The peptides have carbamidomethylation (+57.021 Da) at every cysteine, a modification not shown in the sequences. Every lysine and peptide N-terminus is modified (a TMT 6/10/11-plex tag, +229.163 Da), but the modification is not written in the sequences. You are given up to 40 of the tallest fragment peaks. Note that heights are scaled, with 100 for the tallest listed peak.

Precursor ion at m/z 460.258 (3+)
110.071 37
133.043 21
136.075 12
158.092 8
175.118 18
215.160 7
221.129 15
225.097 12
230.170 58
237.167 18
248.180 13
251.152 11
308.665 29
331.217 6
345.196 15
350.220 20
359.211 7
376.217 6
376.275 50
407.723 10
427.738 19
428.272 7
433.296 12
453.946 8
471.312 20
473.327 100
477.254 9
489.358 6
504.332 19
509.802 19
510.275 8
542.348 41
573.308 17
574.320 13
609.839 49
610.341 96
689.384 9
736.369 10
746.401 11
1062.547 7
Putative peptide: LQAM[+15.9949]GCPK
Certainty: firm
PTMs: oxidation on M4; Formula: C53[13C]8H105N13[15N]2O16S2; Calculated monoisotopic mass: 1377.7514 Da; Matched intensity: 38%; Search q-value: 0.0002; Source protein: GNAT family acetyltransferase (DQK91_11865, A0A6M4X4V8); Species: Oceanidesulfovibrio marinus; Order not shown by the fragments: L1-Q2
Matched peaks: 133.043 (C(cam) immonium); 230.170 (tag ion); 237.167 (y_2^2); 376.275 (y_1); 471.312 (b_2); 473.327 (y_2); 542.348 (b_3); 689.384 (b_4); 746.401 (b_5)

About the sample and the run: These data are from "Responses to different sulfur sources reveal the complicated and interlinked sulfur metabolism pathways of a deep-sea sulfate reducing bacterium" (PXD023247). Source species: Oceanidesulfovibrio marinus. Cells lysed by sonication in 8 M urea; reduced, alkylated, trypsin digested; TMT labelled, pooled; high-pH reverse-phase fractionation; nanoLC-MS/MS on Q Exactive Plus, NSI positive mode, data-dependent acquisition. Recorded for this sample: run type: fraction series; strain: CS1; material: cells. The protease used was trypsin. Instrument: Q Exactive Plus, HCD.